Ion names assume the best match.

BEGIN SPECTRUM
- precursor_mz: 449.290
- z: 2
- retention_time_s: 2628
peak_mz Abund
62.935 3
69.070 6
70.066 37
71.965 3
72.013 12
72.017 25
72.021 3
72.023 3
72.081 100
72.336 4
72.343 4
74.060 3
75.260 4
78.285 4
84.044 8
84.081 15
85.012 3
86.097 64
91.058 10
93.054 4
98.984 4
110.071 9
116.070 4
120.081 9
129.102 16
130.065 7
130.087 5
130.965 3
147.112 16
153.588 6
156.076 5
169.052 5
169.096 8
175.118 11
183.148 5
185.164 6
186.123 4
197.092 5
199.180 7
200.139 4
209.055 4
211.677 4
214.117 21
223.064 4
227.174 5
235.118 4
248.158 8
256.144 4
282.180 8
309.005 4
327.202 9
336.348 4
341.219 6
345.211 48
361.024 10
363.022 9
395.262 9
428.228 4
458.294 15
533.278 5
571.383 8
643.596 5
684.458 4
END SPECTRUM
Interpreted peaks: immonium P (70.066), immonium V (72.081), immonium T (74.060), immonium K-NH3 (84.081), immonium L/I (86.097), y1-H2O (129.102), y1-NH3 (130.087), y1 (147.112), a2 (186.123), b2-NH3 (197.092), int(LI-CO) (199.180), b2 (214.117), int(LI) (227.174), y2 (248.158), b3 (327.202), int(NLI) (341.219), y3 (345.211), y4 (458.294), y5 (571.383), y6 (684.458)
Best match: VNLILPTK
Match probability: 0.99
Mods: none; Chemical formula: C42H76N10O11; Share of listed intensity explained: 60%; Bonds covered: 6 of 7; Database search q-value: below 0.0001; From protein: Uncharacterized protein (NITMOv2_3585, A0A0K2GH91); Protein positions: 43-50; Species: Nitrospira moscoviensis; Neutral mass: 896.565 Da; Stretches of unproven order: V1-N2

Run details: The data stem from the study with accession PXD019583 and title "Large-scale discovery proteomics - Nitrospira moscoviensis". Derived from Nitrospira moscoviensis. The sample: run type: fraction series; strain: M-1; genome: NZ_CP011801.1; material: cells; medium: NOB mineral salts medium with nitrite; setting: membrane bioreactor, steady state; extract: soluble protein fraction, high pH reversed-phase fractionated; fraction: high pH fraction 8. The digestion used trypsin. Data were collected on Q Exactive.